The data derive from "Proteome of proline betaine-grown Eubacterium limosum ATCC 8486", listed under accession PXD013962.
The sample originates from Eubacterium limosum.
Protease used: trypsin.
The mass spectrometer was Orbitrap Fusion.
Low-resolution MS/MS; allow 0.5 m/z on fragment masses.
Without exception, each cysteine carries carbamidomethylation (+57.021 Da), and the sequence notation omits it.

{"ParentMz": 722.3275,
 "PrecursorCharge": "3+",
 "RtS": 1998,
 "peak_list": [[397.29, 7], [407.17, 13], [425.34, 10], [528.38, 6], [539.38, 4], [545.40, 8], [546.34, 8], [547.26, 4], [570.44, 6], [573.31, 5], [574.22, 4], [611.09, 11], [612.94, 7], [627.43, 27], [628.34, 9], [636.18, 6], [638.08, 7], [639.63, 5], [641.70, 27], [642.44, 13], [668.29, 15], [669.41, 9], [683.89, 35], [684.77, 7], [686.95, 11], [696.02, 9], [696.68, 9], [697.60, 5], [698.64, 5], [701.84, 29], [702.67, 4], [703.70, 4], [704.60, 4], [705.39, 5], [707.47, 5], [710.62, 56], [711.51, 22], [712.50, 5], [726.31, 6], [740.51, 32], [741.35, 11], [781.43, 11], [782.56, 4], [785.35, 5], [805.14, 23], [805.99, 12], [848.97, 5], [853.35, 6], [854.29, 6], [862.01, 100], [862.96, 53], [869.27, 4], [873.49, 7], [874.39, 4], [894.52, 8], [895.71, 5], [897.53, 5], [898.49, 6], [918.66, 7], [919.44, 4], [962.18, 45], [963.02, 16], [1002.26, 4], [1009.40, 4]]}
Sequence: ELSINELINHEFDCSCGK
Probability correct: 99%
Calculated monoisotopic mass: 2163.9565 Da
Share of listed intensity explained: 46%
Bond coverage: 10 of 17
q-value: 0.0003
Measured neutral mass: 2163.961 Da
Residues whose order the peaks leave open: E1-L2, S3-I4, E11-F12, C14-K18
Peak identities: 425.34 b4-H2O, 570.44 y9^2, 611.09 y5, 627.43 y10^2, 641.70 y16^3, 668.29 b6-H2O, 669.41 b6-H2O+i, 683.89 y11^2, 726.31 y6, 740.51 y12^2, 781.43 b7-H2O, 782.56 b7-H2O+i, 805.14 y13^2, 862.01 y14^2, 894.52 b8-H2O, 895.71 b8-H2O+i, 962.18 y16^2, 1002.26 y8